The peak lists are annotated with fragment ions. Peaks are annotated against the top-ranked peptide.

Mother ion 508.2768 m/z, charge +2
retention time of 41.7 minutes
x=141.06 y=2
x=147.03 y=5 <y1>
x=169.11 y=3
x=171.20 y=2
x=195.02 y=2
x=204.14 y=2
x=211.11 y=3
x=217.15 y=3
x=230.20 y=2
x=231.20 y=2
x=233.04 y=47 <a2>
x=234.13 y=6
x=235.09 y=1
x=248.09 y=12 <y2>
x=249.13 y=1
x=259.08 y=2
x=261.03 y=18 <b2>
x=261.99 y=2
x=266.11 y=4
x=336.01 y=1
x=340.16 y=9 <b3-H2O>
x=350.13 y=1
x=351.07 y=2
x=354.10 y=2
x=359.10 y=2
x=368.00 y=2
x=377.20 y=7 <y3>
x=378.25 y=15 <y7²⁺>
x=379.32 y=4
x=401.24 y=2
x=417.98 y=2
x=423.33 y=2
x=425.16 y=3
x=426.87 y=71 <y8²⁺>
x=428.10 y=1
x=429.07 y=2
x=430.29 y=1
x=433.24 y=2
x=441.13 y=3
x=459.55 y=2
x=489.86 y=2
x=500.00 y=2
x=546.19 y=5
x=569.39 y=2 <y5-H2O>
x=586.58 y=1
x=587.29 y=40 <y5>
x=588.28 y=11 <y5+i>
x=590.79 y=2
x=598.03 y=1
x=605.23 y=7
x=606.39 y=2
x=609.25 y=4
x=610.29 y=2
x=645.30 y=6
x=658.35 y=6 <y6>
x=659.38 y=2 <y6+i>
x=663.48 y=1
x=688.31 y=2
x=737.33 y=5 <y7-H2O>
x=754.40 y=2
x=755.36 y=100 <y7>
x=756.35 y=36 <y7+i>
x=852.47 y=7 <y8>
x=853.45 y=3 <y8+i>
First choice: YPPAPIETK, 99%
Modifications: none | Molecular formula: C48H74N10O14 | Calculated mass: 1014.5386 Da | Mass error: +0.4 ppm | Share of listed intensity explained: 79% | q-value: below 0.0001 | Measured neutral mass: 1014.539 Da | Stretches of unproven order: P5-I6

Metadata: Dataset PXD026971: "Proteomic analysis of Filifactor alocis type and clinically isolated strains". The sample under study is from Filifactor alocis. Experimental condition: material: cells; medium: fastidious anaerobe agar; time: 3 days; extract: tryptic digest (PreOmics iST). Protein cleavage by trypsin. Run on Orbitrap Fusion, fragmented with HCD. Fragment m/z values are accurate only to about 0.5.